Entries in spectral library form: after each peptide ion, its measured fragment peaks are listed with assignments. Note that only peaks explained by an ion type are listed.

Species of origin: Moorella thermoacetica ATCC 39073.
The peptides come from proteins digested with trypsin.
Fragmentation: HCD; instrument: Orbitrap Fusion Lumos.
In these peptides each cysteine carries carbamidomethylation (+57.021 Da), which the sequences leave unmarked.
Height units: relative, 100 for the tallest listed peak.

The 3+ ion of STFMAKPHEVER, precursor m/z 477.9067
110.072	23	immonium H
120.081	27	immonium F
158.092	11	y1-NH3
161.092	12	a2
175.119	55	y1
189.086	8	b2
318.144	8	b3-H2O
383.696	27	y6 2+
447.742	7	y7 2+
548.782	16	y9 2+
622.314	12	y10 2+
669.327	11	y5
766.385	100	y6
965.520	13	y8
Reliability: 0.99

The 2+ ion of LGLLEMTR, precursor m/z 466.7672
143.118	11	a2
158.093	4	y1-NH3
171.113	16	b2
175.119	19	y1
199.180	13	internal LL-CO
215.140	4	internal LE-CO
227.176	6	internal LL
243.134	5	internal LE
259.139	5	y2-NH3
276.165	5	y2
284.197	19	b3
390.180	4	y3-NH3
407.207	24	y3
518.238	6	y4-H2O
536.250	79	y4
649.334	95	y5
762.421	26	y6
819.441	100	y7
Reliability: 0.99